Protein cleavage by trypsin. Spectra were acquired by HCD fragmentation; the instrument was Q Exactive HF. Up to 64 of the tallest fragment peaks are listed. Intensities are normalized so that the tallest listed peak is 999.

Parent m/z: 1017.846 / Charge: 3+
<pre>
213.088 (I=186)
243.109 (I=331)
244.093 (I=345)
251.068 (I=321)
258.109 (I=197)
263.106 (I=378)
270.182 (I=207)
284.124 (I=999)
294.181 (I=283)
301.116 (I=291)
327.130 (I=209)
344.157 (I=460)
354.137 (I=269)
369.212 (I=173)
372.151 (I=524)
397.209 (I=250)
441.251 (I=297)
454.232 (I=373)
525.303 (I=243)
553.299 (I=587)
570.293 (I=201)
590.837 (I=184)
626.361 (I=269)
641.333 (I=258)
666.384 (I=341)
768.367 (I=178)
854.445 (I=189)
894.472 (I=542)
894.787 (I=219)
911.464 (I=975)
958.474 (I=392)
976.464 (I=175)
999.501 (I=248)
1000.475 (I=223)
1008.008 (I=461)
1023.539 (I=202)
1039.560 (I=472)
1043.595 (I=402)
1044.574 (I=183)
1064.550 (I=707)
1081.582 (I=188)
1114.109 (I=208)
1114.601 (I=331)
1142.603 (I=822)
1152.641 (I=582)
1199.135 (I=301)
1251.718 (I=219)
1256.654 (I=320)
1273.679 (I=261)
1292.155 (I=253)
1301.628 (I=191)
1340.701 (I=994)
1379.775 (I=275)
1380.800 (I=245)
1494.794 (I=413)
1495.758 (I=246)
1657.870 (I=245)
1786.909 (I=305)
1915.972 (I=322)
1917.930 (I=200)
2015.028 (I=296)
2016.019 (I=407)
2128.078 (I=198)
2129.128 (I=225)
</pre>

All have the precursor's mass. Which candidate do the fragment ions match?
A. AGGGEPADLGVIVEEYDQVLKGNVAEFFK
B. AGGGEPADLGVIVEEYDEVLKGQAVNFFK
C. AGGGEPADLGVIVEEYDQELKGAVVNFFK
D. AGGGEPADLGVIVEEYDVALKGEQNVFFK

Option A. Tally of matched b and y ions: 28 for A, 20 for B, 22 for C and 21 for D.

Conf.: very high
Fragment assignments: 284.12 is internal-GEP, 1340.70 is y24++, 911.46 is y8, 1142.60 is y20++, 1064.55 is y18++, 553.30 is internal-PADLGV, 1152.64 is y10, 372.15 is b5, 1039.56 is y9, 1008.01 is y17++, 344.16 is a5, 1494.79 is y13, 2016.02 is y17 isotope, 958.47 is y16++, 454.23 is internal-PADLG, 244.09 is internal-DQ, 243.11 is b4, 1915.97 is y16, 1256.65 is y22++, 1786.91 is y15, 1199.14 is y21++, 441.25 is y3, 2015.03 is y17, 301.12 is internal-GGGE, 294.18 is y2, 1379.78 is y12, 354.14 is b5-H2O, 626.36 is y11++, 641.33 is y5, 1292.16 is y23++, 397.21 is internal-PADL, 999.50 is y17-NH3++, 1657.87 is y14, 1251.72 is y11, 270.18 is internal-LGV, 570.29 is y4, 2128.08 is y18, 854.45 is y7, 768.37 is b9